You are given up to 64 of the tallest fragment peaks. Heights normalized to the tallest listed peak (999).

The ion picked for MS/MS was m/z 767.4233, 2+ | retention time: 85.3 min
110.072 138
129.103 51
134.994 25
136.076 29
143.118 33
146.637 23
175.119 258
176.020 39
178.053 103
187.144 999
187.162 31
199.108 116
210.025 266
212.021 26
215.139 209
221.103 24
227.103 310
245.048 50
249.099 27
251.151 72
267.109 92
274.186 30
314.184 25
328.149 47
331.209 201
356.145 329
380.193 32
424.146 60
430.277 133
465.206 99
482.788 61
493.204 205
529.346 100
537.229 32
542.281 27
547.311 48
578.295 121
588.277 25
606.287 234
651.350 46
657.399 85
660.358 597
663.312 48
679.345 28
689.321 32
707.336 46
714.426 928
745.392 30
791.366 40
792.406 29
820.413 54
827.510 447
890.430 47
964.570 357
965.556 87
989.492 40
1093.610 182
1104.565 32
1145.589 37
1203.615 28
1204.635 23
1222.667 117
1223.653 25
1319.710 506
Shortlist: {"TLPEEHLGQVVGVR": "99%"}
Monoisotopic mass: 1532.8311 Da
Precursor error: +0.6 ppm
Intensity explained: 82%
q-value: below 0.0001
Protein: Uncharacterized protein (LtaPh_1612200, A0A640KCQ4)
Taxon: Leishmania tarentolae
Residues whose order the peaks leave open: T1-L2, P3-E4
Assignments: y(1) = 175.119; y(2) = 274.186; y(3) = 331.209; y(4) = 430.277; y(5) = 529.346; y(6) = 657.399; y(7) = 714.426; y(8) = 827.510; y(9) = 964.570; y(9)^2 = 482.788; y(10) = 1093.610; y(10)^2 = 547.311; y(12) = 1319.710; y(12)^2 = 660.358; b(2) = 215.139; b(6) = 707.336; b(7) = 820.413; b(10) = 1104.565; y(3)-NH3 = 314.184; y(11)-H2O = 1204.635; y(12)-H2O^2 = 651.350; b(6)-H2O = 689.321; a(2) = 187.144; a(6) = 679.345; int. PE-CO = 199.108; int. PE = 227.103; int. EH-H2O = 249.099; int. HL = 251.151; int. EH = 267.109; int. PEE = 356.145; int. EHL = 380.193; int. PEEH = 493.204; int. PEEHL = 606.287; int. PEEHLG = 663.312; immonium H = 110.072

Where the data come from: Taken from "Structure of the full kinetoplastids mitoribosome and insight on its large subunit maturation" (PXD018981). The study's record names Leishmania tarentolae and Trypanosoma cruzi cruzi. Cleavage enzyme: trypsin. Acquisition: HCD on Q Exactive.